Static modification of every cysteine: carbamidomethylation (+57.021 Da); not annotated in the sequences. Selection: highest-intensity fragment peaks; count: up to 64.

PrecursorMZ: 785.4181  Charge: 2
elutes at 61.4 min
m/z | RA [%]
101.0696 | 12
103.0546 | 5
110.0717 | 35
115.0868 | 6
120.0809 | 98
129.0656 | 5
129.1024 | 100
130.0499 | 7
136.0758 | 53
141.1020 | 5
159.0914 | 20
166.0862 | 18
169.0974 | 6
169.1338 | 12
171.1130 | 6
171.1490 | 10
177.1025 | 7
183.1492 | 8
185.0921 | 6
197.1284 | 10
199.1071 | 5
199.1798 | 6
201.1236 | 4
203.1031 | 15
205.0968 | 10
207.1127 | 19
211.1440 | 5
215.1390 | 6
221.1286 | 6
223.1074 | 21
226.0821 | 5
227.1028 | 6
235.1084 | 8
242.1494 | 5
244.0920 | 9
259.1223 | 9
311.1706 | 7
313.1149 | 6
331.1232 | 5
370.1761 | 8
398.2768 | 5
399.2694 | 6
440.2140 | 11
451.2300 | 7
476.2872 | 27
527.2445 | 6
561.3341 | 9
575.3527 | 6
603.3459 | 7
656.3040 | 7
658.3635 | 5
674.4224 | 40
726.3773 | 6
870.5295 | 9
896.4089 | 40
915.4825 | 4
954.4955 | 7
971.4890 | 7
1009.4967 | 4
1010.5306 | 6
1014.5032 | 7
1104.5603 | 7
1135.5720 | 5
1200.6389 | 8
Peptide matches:
1. VVKAYLPVNESFGF, 99%
Elemental formula: C76H112N16O20
Monoisotopic mass: 1568.8239 Da
Mass error: -1.4 ppm
Source protein: Elongation factor 2 (Eef2, P58252)
Precursor neutral mass: 1568.822 Da
Stretches of unproven order: V1-A4, P7-V8, N9-S11
Interpreted peaks: imm F at 120.08 | imm Y at 136.08 | y8 at 896.41 | b6 at 674.42 | int(KAYL) at 476.29 | y2 at 223.11 | y1 at 166.09 | int(PVNE) at 440.21 | y2-H2O at 205.10 | a2 at 171.15 | b5 at 561.33 | b8 at 870.53 | b11 at 1200.64 | y3 at 370.18 | int(PVN) at 311.17 | int(NES-H2O) at 313.11 | int(PVNES) at 527.24 | int(NES) at 331.12 | b4 at 398.28 | y9 at 1009.50

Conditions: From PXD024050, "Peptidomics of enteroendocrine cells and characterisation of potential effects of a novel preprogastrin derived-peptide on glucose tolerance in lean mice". The sample analysed here came from Mus musculus. Digestion: none; peptides measured without protease treatment. These spectra were measured on Q Exactive.